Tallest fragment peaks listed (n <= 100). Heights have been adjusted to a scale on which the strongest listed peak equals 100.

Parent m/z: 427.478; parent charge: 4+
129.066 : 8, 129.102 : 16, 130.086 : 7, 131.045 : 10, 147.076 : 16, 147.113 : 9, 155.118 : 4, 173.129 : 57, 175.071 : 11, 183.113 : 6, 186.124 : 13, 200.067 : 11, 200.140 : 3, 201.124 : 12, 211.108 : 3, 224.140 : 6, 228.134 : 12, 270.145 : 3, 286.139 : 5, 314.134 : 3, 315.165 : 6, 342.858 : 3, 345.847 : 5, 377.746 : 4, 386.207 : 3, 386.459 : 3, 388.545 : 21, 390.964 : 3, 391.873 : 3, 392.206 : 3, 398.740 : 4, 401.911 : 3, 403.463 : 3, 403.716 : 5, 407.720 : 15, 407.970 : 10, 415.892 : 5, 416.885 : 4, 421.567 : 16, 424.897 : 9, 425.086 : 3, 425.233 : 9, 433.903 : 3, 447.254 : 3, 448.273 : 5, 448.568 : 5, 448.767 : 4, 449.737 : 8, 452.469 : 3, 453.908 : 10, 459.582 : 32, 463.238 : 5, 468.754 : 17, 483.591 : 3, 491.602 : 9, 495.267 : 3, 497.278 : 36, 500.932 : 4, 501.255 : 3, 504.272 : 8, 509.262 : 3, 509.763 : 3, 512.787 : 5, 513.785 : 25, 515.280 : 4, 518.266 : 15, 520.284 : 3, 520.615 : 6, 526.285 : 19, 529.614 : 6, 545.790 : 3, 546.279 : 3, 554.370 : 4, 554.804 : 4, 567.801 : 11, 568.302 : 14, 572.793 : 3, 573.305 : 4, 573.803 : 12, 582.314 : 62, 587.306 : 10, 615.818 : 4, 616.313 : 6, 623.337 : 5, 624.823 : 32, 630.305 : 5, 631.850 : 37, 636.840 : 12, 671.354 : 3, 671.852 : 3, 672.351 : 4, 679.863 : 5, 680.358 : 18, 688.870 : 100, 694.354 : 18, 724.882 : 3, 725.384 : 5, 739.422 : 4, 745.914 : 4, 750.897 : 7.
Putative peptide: [+43.0058]-SSLNVHMRLHRGEK (confidence 99%)
Source protein: Zinc finger and BTB domain-containing protein 20 (ZBTB20, Q9HC78)
Residues: 647-660
Taxon: Homo sapiens
Neutral mass: 1705.883 Da
Peak labels: y1-H2O (129.102) | y1-NH3 (130.086) | b1 (131.045) | y1 (147.113) | SL-CO internal (173.129) | SL-H2O internal (183.113) | b2-H2O (200.067) | LN-CO internal (200.140) | SL internal (201.124) | LN internal (228.134) | y3-H2O (315.165) | y8³⁺ (342.858) | y9³⁺ (388.545) | y10³⁺ (421.567) | y11³⁺ (459.582) | y12³⁺ (497.278) | y8²⁺ (513.785) | y13³⁺ (526.285) | y9-H2O²⁺ (573.305) | y9-NH3²⁺ (573.803) | y9²⁺ (582.314) | y10-NH3²⁺ (623.337) | y10²⁺ (631.850) | y11-H2O²⁺ (679.863) | y11-NH3²⁺ (680.358) | y11²⁺ (688.870) | y6 (739.422)

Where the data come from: The biological source of the sample is Homo sapiens. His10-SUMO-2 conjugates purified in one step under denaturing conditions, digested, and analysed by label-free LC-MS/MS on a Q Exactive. Sample conditions: strain: U2OS; treatment: untreated; time: 0 h; extract: His10-SUMO-2 conjugate purification (denaturing). Proteins were cut into peptides with trypsin. How were the ions fragmented? By HCD.